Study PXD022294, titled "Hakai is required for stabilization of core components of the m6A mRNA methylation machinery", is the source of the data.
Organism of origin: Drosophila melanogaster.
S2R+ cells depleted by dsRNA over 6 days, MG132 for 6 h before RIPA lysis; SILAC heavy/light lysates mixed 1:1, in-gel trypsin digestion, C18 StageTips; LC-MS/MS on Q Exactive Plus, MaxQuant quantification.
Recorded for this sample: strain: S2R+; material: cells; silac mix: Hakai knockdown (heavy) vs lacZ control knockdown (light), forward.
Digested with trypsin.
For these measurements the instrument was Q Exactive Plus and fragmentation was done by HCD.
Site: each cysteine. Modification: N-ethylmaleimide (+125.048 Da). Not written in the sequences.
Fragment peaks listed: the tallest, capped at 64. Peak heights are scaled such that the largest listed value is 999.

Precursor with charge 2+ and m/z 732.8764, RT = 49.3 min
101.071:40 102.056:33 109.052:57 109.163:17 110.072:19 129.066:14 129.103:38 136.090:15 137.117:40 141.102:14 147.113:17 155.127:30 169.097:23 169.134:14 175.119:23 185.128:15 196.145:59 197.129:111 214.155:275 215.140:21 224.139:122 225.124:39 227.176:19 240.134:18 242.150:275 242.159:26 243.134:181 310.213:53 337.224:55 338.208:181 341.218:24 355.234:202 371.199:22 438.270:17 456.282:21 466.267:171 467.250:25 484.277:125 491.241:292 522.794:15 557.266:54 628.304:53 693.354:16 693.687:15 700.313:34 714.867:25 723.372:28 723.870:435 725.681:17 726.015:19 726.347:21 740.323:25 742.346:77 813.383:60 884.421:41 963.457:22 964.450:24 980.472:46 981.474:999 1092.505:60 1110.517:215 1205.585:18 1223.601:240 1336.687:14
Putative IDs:
  QLLEPAANAGEESK(+8.01)	almost certain
Elemental formula: C55[13C]6H101N15[15N]2O24
Theoretical neutral mass: 1463.7347 Da
Precursor mass error: +2.4 ppm
Backbone bonds with an ion: 12 of 13
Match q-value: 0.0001
Source protein: LD45607p (CG31879, Q7KTG0)
Labelled peaks: 101.071 = a(1), 102.056 = immonium E, 129.066 = int. AG, 137.117 = y(1)-H2O, 141.102 = int. PA-CO, 155.127 = y(1), 169.097 = int. PA, 214.155 = a(2), 215.140 = int. LE-CO, 224.139 = b(2)-H2O, 225.124 = b(2)-NH3, 227.176 = int. LL, 240.134 = int. PAA, 242.150 = b(2), 242.159 = y(2), 243.134 = int. LE, 337.224 = b(3)-H2O, 338.208 = b(3)-NH3, 355.234 = b(3), 371.199 = y(3), 456.282 = a(4), 466.267 = b(4)-H2O, 467.250 = b(4)-NH3, 484.277 = b(4), 491.241 = y(10)++, 557.266 = y(5), 628.304 = y(6), 723.870 = parent-H2O++, 742.346 = y(7), 813.383 = y(8), 884.421 = y(9), 963.457 = y(10)-H2O, 964.450 = y(10)-NH3, 981.474 = y(10), 1092.505 = y(11)-H2O, 1110.517 = y(11), 1205.585 = b(12)-H2O, 1223.601 = b(12), 1336.687 = y(13)